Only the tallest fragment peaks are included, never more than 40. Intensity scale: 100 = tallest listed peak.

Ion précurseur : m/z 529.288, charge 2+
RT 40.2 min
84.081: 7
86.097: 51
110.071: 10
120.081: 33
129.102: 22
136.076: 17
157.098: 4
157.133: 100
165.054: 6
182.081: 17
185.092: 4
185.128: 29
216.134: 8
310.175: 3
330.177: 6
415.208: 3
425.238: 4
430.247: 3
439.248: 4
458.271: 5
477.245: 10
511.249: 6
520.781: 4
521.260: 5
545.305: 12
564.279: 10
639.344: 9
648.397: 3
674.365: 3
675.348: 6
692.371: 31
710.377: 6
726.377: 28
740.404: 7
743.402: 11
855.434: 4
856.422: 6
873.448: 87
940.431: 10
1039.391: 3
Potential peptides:
  AIFSKNSKY (prob. 0.99)
Calculated monoisotopic mass: 1056.5604 Da
Cleavages seen: 6 of 8
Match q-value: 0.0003
Observed mass: 1056.561 Da
Annotated peaks: 84.081 imm K-NH3; 86.097 imm L/I; 120.081 imm F; 136.076 imm Y; 157.133 a2; 182.081 y1; 185.128 b2; 216.134 int(SK); 310.175 y2; 330.177 int(SKN); 458.271 int(KNSK); 477.245 int(FSKN); 511.249 y4; 639.344 y5; 726.377 y6; 855.434 y7-H2O; 856.422 y7-NH3; 873.448 y7

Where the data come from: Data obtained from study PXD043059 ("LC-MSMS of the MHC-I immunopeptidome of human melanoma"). The sample was taken from Homo sapiens. Experimental condition: extract: MHC class I immunoprecipitated peptides. Was there a digestion step? No, the peptides were measured without protease treatment. The data come from orbitrap.